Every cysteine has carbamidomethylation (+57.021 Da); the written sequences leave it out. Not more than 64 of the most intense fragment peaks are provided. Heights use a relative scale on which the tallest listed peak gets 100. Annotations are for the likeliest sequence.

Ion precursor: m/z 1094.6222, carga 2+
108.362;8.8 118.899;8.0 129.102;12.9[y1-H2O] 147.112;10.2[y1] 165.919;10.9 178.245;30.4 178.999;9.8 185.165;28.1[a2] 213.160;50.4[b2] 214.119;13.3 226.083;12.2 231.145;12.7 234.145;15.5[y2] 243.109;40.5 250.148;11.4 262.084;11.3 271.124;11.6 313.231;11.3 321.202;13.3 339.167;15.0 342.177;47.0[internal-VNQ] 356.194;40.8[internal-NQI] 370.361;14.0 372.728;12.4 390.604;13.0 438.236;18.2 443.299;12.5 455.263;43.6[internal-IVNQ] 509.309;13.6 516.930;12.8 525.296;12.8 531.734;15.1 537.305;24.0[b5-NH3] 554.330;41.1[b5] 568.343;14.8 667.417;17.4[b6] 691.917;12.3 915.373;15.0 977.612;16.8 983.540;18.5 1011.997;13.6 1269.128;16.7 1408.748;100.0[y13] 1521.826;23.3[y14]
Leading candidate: VIVNQIIPTEVGFFNGIISK
P(correct): 0.90
Modifications: none | Chemical formula: C103H166N24O28 | Bonds covered: 6 of 19 | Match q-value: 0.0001 | Taxon: Prevotella intermedia | Precursor neutral mass: 2187.230 Da

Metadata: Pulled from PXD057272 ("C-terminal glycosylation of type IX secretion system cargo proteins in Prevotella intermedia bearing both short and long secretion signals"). Species: Prevotella intermedia ATCC 25611 = DSM 20706. Sample details: strain: ATCC 25611; medium: brain-heart infusion and tryptic soy broth with hemin, vitamin K and cysteine; time: 24 h growth. The protease here was trypsin. The spectra were recorded on Orbitrap Fusion Lumos.